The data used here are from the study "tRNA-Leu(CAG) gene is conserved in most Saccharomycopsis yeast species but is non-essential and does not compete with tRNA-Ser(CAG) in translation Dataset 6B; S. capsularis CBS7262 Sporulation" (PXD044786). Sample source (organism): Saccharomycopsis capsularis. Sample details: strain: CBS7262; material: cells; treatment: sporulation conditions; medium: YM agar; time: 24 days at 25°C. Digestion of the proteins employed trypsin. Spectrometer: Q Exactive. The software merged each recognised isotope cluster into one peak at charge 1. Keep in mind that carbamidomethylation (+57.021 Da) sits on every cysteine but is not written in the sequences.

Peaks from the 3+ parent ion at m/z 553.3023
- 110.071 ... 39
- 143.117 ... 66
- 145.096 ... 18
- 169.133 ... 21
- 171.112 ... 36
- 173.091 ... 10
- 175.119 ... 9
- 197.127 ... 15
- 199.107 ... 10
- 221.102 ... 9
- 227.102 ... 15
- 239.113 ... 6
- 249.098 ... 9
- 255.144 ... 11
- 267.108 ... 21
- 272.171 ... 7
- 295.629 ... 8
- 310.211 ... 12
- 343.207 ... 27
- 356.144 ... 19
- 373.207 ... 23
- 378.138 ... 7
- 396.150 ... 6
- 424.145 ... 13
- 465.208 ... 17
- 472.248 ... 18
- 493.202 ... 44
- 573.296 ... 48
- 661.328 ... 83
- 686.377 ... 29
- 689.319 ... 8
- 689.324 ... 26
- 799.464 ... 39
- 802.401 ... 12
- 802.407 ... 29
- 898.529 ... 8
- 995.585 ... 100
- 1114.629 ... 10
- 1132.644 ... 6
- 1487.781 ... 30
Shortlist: {"VAPEEHPVLLTEAPR": "99%"}
Modifications: none
Monoisotopic mass: 1656.8835 Da
Mass error: +0.9 ppm
Intensity explained: 75%
Cleavages seen: 11 of 14
Residues whose order the peaks leave open: V1-A2, P3-E5
Matched peaks:
y1+: 175.119
y2+: 272.171
y3+: 343.207
y4+: 472.248
y5+: 573.296
y6+: 686.377
y7+: 799.464
y8+: 898.529
y9+: 995.585
y10+: 1132.644
y13+: 1487.781
b2+: 171.112
y2-NH3+: 255.144
y10-H2O+: 1114.629
a2+: 143.117
int(PV-CO): 169.133
int(PV): 197.127
int(PE-CO): 199.107
int(PE): 227.102
int(EH-CO): 239.113
int(EH-H2O): 249.098
int(EH): 267.108
int(PVL): 310.211
int(PEE): 356.144
int(EEH-H2O): 378.138
int(EEH): 396.150
int(PEEH): 493.202
int(PEEHPV): 689.324
imm H: 110.071